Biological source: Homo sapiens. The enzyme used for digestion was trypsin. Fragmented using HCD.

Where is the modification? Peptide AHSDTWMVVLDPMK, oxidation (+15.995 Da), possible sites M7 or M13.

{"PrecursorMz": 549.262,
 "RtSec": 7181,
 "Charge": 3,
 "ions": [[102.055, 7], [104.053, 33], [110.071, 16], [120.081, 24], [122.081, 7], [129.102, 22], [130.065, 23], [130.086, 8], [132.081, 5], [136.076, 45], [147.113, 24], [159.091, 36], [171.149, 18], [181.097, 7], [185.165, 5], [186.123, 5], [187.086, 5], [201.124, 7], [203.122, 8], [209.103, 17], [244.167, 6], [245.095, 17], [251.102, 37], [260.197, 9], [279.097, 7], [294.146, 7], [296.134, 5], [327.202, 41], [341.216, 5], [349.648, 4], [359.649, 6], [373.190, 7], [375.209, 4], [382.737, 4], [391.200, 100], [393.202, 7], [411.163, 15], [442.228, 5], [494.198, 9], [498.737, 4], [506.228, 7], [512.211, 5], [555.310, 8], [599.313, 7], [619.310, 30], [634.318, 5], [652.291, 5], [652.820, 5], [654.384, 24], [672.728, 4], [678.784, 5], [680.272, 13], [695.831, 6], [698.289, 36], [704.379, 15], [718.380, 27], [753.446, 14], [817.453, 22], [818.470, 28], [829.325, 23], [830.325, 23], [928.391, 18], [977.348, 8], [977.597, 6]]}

The modification lies on M13, hence AHSDTWMVVLDPM[Oxidation]K. Evidence: y3+ at 391.200, y5+ at 619.310 and y6+ at 718.380. Fits M13. Does not fit M7.

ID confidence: 99%
Annotation: 104.053 -> imm. M; 110.071 -> imm. H; 129.102 -> y1-H2O+; 130.086 -> y1-NH3+; 147.113 -> y1+; 159.091 -> imm. W; 209.103 -> b2+; 245.095 -> internal PM[Oxidation]; 294.146 -> y2+; 296.134 -> b3+; 327.202 -> y3-CH4SO+; 349.648 -> b6++; 373.190 -> y3-H2O+; 391.200 -> y3+; 411.163 -> b4+; 442.228 -> y4-CH4SO+; 494.198 -> b5-H2O+; 506.228 -> y4+; 512.211 -> b5+; 555.310 -> y5-CH4SO+; 619.310 -> y5+; 654.384 -> y6-CH4SO+; 680.272 -> b6-H2O+; 698.289 -> b6+; 718.380 -> y6+; 753.446 -> y7-CH4SO+; 817.453 -> y7+; 829.325 -> b7+; 830.325 -> b7+ 13C; 928.391 -> b8+